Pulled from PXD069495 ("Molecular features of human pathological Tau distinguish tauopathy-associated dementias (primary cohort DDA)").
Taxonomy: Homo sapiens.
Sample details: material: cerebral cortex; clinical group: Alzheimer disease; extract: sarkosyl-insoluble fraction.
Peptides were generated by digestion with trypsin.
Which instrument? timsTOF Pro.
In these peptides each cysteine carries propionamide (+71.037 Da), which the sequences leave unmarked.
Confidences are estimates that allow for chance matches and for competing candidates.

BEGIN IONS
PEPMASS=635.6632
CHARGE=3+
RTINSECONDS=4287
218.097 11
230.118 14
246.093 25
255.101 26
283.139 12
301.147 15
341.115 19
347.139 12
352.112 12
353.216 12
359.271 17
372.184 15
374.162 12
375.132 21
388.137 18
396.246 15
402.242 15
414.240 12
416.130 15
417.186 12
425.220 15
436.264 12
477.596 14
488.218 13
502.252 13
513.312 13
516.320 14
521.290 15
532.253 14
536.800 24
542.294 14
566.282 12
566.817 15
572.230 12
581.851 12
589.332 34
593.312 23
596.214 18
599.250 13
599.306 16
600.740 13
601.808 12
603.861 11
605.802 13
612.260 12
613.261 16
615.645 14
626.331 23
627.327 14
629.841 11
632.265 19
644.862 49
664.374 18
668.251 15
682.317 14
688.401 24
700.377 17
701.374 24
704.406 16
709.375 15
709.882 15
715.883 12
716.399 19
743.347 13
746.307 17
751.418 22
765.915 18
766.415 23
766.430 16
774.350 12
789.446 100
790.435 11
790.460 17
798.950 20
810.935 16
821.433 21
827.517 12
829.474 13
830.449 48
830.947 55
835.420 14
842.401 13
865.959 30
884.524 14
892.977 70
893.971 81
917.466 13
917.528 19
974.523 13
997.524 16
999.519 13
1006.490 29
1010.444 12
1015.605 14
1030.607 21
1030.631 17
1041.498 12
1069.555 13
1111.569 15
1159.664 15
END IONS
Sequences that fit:
* CAELEEELKTVTNNLK: near certain
Molecular formula: C80H137N21O30S | Calculated mass: 1903.9561 Da | Precursor mass error: +6.1 ppm | Protein match: Tropomyosin alpha-1 chain (TPM1, P09493) | Location: 190-205 | Taxon: Homo sapiens | Stretches of unproven order: T12-K16
Identified fragments:
589.332	y5
688.401	y6
789.446	y7
917.528	y8
1030.631	y9
1159.664	y10
644.862	y11++
709.375	y12++
765.915	y13++
830.449	y14++
865.959	y15++
246.093	b2
375.132	b3
488.218	b4
746.307	b6
700.377	y12-H2O++
821.433	y14-H2O++
599.250	b5-H2O
218.097	a2
347.139	a3
388.137	internal EEE
709.882	y12++ M+1
766.415	y13++ M+1
830.947	y14++ M+1